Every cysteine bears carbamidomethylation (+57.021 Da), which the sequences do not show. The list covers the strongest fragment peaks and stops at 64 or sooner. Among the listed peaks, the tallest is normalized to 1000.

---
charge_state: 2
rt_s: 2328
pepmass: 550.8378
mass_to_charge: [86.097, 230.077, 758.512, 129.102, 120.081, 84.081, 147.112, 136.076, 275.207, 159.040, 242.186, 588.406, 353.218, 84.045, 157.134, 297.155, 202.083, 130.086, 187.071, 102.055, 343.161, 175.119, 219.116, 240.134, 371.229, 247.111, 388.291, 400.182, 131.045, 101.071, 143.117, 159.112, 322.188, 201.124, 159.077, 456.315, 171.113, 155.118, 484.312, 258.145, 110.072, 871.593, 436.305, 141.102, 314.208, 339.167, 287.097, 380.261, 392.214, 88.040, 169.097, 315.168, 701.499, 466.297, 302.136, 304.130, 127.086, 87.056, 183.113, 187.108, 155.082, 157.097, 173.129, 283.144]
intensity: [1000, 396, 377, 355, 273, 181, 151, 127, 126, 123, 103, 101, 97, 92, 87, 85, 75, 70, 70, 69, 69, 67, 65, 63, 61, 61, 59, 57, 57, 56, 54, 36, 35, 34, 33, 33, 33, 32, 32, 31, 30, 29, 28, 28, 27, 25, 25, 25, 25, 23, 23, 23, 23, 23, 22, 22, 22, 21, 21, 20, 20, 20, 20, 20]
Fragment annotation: y1 at 147.112, y2 at 275.207, y3 at 388.291, y5 at 588.406, y7 at 758.512, y8 at 871.593, y8++ at 436.305, b1 at 159.040, b2 at 230.077, b3 at 343.161, b4 at 400.182, y1-H2O at 129.102, y1-NH3 at 130.086, a1 at 131.045, a2 at 202.083, a3 at 315.168, int IG-CO at 143.117, int IG at 171.113, int IS-CO at 173.129, int IS-H2O at 183.113, int IS at 201.124, int GIS-H2O at 240.134, int LK at 242.186, int GIS at 258.145, int ISL at 314.208, int IGIS at 371.229, Imm-K-NH3 at 84.081, Imm-L/I at 86.097, Imm-D at 88.040
First choice: (+43.01)-DAIGISLLKK, near certain, 99%
Elemental formula: C49H89N13O15; Explained intensity: 68%; From protein: N-acylneuraminate cytidylyltransferase (CMAS, Q8NFW8); Location: 307-316; Precursor neutral mass: 1099.661 Da

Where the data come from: Sample: Homo sapiens. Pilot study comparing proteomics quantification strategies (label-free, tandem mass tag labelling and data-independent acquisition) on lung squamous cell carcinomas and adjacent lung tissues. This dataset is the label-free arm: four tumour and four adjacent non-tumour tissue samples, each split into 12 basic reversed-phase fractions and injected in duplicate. Experimental condition: material: lung tissue; clinical group: lung squamous cell carcinoma tumor; method: label-free LC-MS/MS, Q Exactive, basic reversed-phase fractionation; fraction: bRPLC fraction 01. Digest: trypsin. The data were collected using HCD fragmentation.